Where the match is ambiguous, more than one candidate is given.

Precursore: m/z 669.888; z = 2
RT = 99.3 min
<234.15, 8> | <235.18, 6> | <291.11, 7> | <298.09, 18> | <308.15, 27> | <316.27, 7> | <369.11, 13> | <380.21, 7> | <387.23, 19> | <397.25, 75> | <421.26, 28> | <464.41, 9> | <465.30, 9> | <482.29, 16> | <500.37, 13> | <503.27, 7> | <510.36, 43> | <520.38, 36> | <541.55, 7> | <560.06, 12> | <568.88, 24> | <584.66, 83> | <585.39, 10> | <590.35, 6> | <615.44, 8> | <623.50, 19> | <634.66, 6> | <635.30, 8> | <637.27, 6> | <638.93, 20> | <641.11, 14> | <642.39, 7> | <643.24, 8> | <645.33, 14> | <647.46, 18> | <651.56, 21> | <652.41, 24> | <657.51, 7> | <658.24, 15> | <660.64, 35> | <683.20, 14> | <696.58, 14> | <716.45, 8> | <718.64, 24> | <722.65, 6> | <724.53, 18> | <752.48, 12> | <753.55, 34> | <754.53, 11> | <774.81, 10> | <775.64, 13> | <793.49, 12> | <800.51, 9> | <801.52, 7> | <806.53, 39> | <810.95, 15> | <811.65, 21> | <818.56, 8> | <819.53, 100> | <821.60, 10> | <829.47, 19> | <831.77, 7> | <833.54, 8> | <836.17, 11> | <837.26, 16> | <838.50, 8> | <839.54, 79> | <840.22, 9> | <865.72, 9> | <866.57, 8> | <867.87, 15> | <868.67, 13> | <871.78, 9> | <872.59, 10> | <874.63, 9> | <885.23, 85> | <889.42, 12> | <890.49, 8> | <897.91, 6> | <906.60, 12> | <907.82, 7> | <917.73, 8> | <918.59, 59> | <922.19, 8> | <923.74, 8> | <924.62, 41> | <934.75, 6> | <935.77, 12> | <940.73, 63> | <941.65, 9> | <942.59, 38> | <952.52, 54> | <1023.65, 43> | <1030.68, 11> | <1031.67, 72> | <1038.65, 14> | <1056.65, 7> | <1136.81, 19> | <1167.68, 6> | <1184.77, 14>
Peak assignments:
y3+ +NQK[Label:13C(6)15N(2)] 397.25
y4+ +L 510.36
y5+ +I 623.50
y6+ +T 724.53
y7+ +D 839.54
y8+ +I 952.52
y9+ +A 1023.65
y10+ +I 1136.81
y10++ 568.88
b3+ +TTI 316.27
b4+ +A 387.23
b5+ +I 500.37
b6+ +D 615.44
b7+ +T 716.45
b8+ +I 829.47
b9+ +L 942.59
b10+ +N 1056.65
b11+ +Q 1184.77
y3-NH3+ 380.21
b5-H2O+ 482.29
b9-H2O+ 924.62
b10-H2O+ 1038.65
b11-NH3+ 1167.68
precursor-H2O++ 660.64
Sequences that fit: {"TTIAIDTILNQK[Label:13C(6)15N(2)]": 0.99}
Monoisotopic mass: 1337.7646 Da; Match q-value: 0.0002; Taxon: Staphylococcus aureus; Residues whose order the peaks leave open: none

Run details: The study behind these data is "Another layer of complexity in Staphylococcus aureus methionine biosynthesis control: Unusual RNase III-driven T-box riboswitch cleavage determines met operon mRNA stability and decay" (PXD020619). The origin of the sample is Staphylococcus aureus subsp. aureus str. Newman. The peptides result from digestion with trypsin. The peptide ions were fragmented by CID. Fragment m/z values are accurate only to about 0.5.